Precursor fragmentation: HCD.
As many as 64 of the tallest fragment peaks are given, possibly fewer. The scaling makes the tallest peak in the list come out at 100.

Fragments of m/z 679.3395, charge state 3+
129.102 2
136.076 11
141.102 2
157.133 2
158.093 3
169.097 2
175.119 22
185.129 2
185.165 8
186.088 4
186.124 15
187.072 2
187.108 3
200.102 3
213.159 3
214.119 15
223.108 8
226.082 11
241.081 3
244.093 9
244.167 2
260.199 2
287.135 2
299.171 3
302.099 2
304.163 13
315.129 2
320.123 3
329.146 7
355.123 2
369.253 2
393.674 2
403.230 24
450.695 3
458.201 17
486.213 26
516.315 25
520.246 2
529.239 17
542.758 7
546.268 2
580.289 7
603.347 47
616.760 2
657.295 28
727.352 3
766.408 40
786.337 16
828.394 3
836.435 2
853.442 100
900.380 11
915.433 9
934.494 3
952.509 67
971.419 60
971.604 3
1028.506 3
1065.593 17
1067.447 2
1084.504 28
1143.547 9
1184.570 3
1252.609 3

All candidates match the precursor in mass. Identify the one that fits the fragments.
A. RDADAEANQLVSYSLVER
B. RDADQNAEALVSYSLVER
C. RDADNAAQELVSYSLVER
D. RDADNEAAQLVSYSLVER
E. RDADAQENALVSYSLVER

E, peptide RDADAQENALVSYSLVER.

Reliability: confident, 99%
Fragment matches:
853.44 y_7
952.51 y_8
971.42 b_9
603.35 y_5
766.41 y_6
657.30 b_6
1084.50 b_10
486.21 b_9²⁺
516.32 y_4
403.23 y_3
175.12 y_1
1065.59 y_9
529.24 b_5
458.20 b_4
786.34 b_7
304.16 y_2
226.08 internal EN-H2O
900.38 b_8
136.08 imm(Y)
244.09 internal EN
185.17 internal LV-CO
329.15 internal AQE
542.76 b_10²⁺
186.09 internal NA
299.17 internal NAL
158.09 y_1-NH3
200.10 internal AQ
213.16 internal LV
934.49 y_8-H2O
450.70 b_8²⁺
187.11 internal VS
315.13 internal DAQ
187.07 internal DA
287.14 y_2-NH3
157.13 internal AL-CO
185.13 internal AL
169.10 internal VS-H2O
393.67 b_7²⁺
302.10 internal DAD